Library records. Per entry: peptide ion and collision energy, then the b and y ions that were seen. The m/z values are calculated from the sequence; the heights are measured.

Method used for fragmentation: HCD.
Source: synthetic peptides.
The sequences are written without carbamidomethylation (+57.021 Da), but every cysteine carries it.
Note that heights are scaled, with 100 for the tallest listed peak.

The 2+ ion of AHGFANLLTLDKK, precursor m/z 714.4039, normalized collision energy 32
147.1128;12 = y1
209.1033;100 = b2
266.1248;25 = b3
275.2078;27 = y2
390.2347;10 = y3
413.1932;9 = b4
463.2481;2 = b9++
484.2303;7 = b5
503.3188;7 = y4
598.2732;6 = b6
604.3665;14 = y5
610.3559;4 = y11++
678.8853;30 = y12++
711.3573;11 = b7
717.4505;9 = y6
824.4413;11 = b8
830.5346;5 = y7
925.4890;5 = b9
944.5775;9 = y8
1015.6146;14 = y9
1038.5731;3 = b10
1153.6000;10 = b11
1162.6830;10 = y10
1219.7045;64 = y11

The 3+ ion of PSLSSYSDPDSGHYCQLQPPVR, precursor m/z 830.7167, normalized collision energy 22
175.1190;10 = y1
185.0921;26 = b2
298.1761;22 = b3
385.2082;19 = b4
468.2929;38 = y4
472.2402;7 = b5
596.3515;4 = y5
635.3035;9 = b6
649.3271;11 = y10++
665.7809;12 = b13++
721.3539;25 = y12++
722.3356;11 = b7
827.3937;100 = y14++
837.3625;29 = b8
884.9072;10 = y15++
928.4232;42 = y16++
947.8992;6 = b17++
1009.9549;31 = y17++
1011.9285;15 = b18++
1049.4421;8 = b10
1053.4709;46 = y18++
1096.9869;54 = y19++
1153.5289;26 = y20++
1160.5881;12 = y9
1197.0449;14 = y21++

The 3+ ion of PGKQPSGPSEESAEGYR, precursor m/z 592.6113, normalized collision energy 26
155.0815;11 = b2
175.1190;10 = y1
283.1765;17 = b3
326.6743;7 = b7++
338.1823;6 = y2
341.6614;5 = y6++
375.2007;9 = b8++
395.2037;36 = y3
411.2350;39 = b4
418.7167;23 = b9++
483.2380;47 = b10++
524.2463;43 = y4
547.7593;62 = b11++
562.7463;34 = y10++
591.2571;55 = y11++
591.2753;55 = b12++
595.2834;44 = y5
626.7938;12 = b13++
652.3413;19 = b7
682.3155;100 = y6
683.2995;83 = y13++
691.3151;27 = b14++
811.3581;54 = y7
811.3763;54 = y15++
839.8870;33 = y16++
940.4007;18 = y8
1027.4327;18 = y9

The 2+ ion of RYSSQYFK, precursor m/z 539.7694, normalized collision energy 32
147.1128;60 = y1
294.1812;44 = y2
311.6508;4 = b5++
320.1717;1 = b2
393.1825;3 = b6++
407.2037;3 = b3
457.2445;10 = y3
494.2358;7 = b4
585.3031;1 = y4
622.2944;90 = b5
672.3351;2 = y5
759.3672;3 = y6
785.3577;100 = b6
922.4305;3 = y7
932.4261;41 = b7